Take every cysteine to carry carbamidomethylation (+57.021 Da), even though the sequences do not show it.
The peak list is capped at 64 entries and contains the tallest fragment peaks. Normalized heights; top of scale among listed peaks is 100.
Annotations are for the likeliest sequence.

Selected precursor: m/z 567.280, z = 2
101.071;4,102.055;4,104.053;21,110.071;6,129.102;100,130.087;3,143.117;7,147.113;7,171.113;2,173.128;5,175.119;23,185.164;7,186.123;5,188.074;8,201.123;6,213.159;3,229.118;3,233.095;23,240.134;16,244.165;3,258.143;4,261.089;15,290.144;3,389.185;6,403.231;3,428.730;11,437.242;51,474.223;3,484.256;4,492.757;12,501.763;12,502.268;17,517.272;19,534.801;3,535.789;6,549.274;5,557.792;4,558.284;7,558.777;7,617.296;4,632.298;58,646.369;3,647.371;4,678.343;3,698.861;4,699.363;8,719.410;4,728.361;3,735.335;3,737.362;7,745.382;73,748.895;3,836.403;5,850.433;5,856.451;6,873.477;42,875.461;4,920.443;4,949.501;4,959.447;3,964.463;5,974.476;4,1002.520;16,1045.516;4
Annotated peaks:
* 175.119 = y1+
* 290.144 = y2+
* 403.231 = y3+
* 517.272 = y4+
* 632.298 = y5+
* 745.382 = y6+
* 873.477 = y7+
* 437.242 = y7++
* 1002.520 = y8+
* 501.763 = y8++
* 261.089 = b2+
* 389.185 = b3+
* 502.268 = b4+
* 617.296 = b5+
* 959.447 = b8+
* 728.361 = y6-NH3+
* 856.451 = y7-NH3+
* 428.730 = y7-NH3++
* 492.757 = y8-H2O++
* 484.256 = b4-H2O+
* 233.095 = a2+
* 201.123 = internal ID-CO
* 229.118 = internal ID
* 240.134 = internal EK-H2O
* 258.143 = internal EK
* 102.055 = Imm-E
* 104.053 = Imm-M
ID: MEKIDNLDR
Confidence: probable, 90%
Formula: C46H80N14O17S
Monoisotopic mass: 1132.5547 Da
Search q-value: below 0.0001
Precursor neutral mass: 1132.545 Da

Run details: The protease used was trypsin. The fragmentation method was HCD, and the measurements were made on Orbitrap Exploris 480.